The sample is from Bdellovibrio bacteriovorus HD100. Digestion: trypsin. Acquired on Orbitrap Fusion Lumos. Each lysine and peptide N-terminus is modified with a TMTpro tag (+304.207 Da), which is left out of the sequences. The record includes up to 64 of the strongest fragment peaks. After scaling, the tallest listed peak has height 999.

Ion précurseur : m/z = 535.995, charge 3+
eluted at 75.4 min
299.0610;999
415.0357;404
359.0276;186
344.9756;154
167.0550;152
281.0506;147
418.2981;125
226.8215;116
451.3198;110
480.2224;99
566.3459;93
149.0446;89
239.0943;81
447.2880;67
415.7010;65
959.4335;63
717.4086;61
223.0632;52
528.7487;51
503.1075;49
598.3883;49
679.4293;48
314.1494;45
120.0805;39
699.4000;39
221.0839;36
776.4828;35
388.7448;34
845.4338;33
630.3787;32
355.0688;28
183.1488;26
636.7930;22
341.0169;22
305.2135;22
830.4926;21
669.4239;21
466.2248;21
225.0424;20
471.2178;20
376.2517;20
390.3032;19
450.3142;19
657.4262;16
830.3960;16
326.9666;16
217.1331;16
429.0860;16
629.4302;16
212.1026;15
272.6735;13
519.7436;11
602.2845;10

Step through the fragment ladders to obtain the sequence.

Given a precursor m/z of 535.995 and a charge of 3+, the neutral mass equals 1604.963 Da.

y series read C-terminus first; origin at water plus a proton (19.018):
y1 451.3198: +432.3020 = K(+304.21)
y2 566.3459: +115.0261 = D
y3 679.4293: +113.0834 = L/I
y4 776.4828: +97.0535 = P
Remaining mass between the last y ion and MH+: 829.49 = an unassigned stretch

Reading the b ions from the N-terminus, with a proton (1.007) as the start:
b1 418.2981: +417.2908 = L/I with the terminal +304.21
b3 630.3787: +212.0806 = a gap that could be D + P
b4 717.4086: +87.0299 = S
b5 830.4926: +113.0840 = L/I

Combined: L<gap 212.0806>SLPLDK. These steps give only the mass of each gap. Mass does not tell L from I, so L stands for either.

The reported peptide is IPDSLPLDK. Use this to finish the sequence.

PD weighs 212.080, for the gap of 212.0806.
Total: 1604.963 Da calculated, 1604.963 Da from the precursor.

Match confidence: secure
Annotated peaks: y(1) = 451.32, y(2) = 566.35, y(3) = 679.43, y(4) = 776.48, y(4)^2+ = 388.74, b(1) = 418.30, b(3) = 630.38, b(4) = 717.41, b(5) = 830.49, b(4)-H2O = 699.40, a(1) = 390.30, intact tag = 305.21